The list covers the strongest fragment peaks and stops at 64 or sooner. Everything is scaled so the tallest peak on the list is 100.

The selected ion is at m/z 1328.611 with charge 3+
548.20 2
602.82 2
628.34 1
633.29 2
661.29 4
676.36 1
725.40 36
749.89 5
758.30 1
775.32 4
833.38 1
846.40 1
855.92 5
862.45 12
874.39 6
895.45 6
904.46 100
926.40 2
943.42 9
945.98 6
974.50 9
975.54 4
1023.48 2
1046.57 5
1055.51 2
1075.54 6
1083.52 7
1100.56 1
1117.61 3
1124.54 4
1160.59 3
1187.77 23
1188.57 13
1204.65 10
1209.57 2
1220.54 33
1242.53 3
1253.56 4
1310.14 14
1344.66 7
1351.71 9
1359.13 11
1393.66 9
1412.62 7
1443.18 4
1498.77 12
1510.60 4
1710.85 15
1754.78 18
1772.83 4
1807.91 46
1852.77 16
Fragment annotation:
628.34 → y6+
725.40 → y7+ +P
862.45 → y8+ +H
975.54 → y9+ +L
1046.57 → y10+ +A
1117.61 → y11+ +A
1204.65 → y12+ +S
602.82 → y12++
1351.71 → y13+ +F
676.36 → y13++
1498.77 → y14+ +F
749.89 → y14++
1710.85 → y16+ +PD
855.92 → y16++
1807.91 → y17+ +P
904.46 → y17++
1023.48 → y19++ +GT(+79.97)
1209.57 → y23++
1359.13 → y26++ +PSD
1220.54 → y34+++
895.45 → y17-H2O++
945.98 → y18-H3PO4++
1075.54 → y21-H3PO4++
1160.59 → y23-H3PO4++
1310.14 → y26-H3PO4++
1443.18 → y28-H3PO4++
Proposed sequence: LLPNGDYLNVS(+79.97)PSDAVTTGT(+79.97)PPDFFSAALHPGGEPLR at M+1
Match confidence: 0.55
Competing matches: LLPN(+0.98)GDY(+79.97)LNVSPSDAVTTGT(+79.97)PPDFFSAALHPGGEPLR - 0.25; LLPNGDY(+79.97)LNVSPSDAVTTGT(+79.97)PPDFFSAALHPGGEPLR at M+1 - 0.10; LLPNGDY(+79.97)LN(+0.98)VSPSDAVTTGT(+79.97)PPDFFSAALHPGGEPLR - 0.05
From protein: Insulin receptor substrate 2 (IRS2, Q9Y4H2) | Position in protein: 760-796 | Taxon: Homo sapiens

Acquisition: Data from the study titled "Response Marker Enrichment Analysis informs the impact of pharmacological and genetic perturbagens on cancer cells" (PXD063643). The analysed material came from Homo sapiens. Digest: trypsin. Recorded on Q Exactive.